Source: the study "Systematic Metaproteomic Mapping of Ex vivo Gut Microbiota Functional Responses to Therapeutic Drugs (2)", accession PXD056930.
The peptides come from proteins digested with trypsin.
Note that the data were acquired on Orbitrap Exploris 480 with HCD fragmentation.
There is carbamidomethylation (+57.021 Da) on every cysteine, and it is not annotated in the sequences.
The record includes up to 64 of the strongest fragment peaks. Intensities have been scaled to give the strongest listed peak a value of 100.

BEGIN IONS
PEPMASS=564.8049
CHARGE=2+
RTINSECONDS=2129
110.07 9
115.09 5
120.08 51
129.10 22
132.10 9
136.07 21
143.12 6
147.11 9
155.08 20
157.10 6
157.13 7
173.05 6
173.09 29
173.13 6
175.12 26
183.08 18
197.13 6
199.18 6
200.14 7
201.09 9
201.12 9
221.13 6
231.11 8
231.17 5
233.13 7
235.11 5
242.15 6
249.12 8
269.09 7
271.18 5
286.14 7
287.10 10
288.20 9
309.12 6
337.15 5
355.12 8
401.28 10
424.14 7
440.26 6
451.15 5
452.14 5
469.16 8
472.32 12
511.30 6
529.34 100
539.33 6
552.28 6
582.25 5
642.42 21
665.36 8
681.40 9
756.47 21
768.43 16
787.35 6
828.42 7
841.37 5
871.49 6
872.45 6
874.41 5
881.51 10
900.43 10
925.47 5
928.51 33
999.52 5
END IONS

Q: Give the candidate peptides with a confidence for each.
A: {"EAGDNIGALLR": "firm, 99%"}

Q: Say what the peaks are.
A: {"175.12": "y1", "288.20": "y2", "401.28": "y3", "472.32": "y4", "529.34": "y5", "642.42": "y6", "756.47": "y7", "871.49": "y8", "928.51": "y9", "201.09": "b2", "271.18": "y2-NH3", "183.08": "b2-H2O", "469.16": "b5-H2O", "582.25": "b6-H2O", "173.09": "a2", "173.05": "int. GD", "242.15": "int. IGA", "287.10": "int. GDN"}

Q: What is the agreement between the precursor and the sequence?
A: We calculate m/z 564.8040, so the error is +1.6 ppm.

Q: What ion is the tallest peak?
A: The ion observed at m/z 529.34 is y5. It represents the last 5 residues (GALLR), charge 1+.

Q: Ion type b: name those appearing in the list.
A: b2.

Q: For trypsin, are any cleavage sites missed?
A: No site was missed.